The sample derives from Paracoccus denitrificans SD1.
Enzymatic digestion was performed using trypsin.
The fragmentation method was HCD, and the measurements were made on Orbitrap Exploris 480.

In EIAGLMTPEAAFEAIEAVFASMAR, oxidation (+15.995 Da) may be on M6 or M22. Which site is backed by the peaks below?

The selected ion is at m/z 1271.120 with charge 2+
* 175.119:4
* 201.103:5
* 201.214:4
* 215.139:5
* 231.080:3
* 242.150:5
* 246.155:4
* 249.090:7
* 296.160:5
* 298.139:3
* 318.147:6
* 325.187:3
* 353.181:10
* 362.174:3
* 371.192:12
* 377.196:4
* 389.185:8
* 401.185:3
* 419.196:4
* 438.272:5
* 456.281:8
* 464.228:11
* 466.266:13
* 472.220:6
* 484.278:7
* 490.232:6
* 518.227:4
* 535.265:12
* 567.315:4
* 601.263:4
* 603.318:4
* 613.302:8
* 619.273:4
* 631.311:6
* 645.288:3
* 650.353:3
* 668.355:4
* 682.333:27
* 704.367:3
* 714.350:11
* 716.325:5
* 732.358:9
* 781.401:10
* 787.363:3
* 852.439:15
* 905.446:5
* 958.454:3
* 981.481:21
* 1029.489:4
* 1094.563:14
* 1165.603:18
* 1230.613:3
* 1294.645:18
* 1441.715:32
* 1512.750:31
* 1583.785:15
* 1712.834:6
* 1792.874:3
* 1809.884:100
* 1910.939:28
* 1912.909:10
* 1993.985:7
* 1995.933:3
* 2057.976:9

The site is M6, and the peptide is written EIAGLM[Oxidation]TPEAAFEAIEAVFASMAR. Judged by y13 at 1441.715, y14 at 1512.750 and y17 at 1809.884, the fit is to M6 and not to M22.

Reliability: very strong, 99%
Assignments: {"y17": 1809.884, "y13": 1441.715, "y14": 1512.750, "y18": 1910.939, "y6": 682.333, "y9": 981.481, "y11": 1165.603, "y12": 1294.645, "y15": 1583.785, "y8": 852.439, "y10": 1094.563, "b5-H2O": 466.266, "b4": 371.192, "y5": 535.265, "y4": 464.228, "b7-H2O": 714.350, "b4-H2O": 353.181, "y7": 781.401, "y19": 2057.976, "b7": 732.358, "AGLM[Oxidation] internal": 389.185, "b6-H2O": 613.302, "a5": 456.281, "b5": 484.278, "M[Oxidation]T internal": 249.090, "b6": 631.311, "y16": 1712.834, "GLM[Oxidation] internal": 318.147, "b3-H2O": 296.160, "IAG internal": 242.150, "y17²⁺": 905.446, "a2": 215.139, "a6": 603.318, "b10": 1029.489, "y3": 377.196, "b6-CH4SO": 567.315, "y1": 175.119, "y2": 246.155, "GLM[Oxidation]T internal": 419.196, "PEAAFE internal": 645.288, "a7": 704.367, "b9": 958.454, "PEA internal": 298.139, "M[Oxidation]T-H2O internal": 231.080, "LM[Oxidation]T internal": 362.174}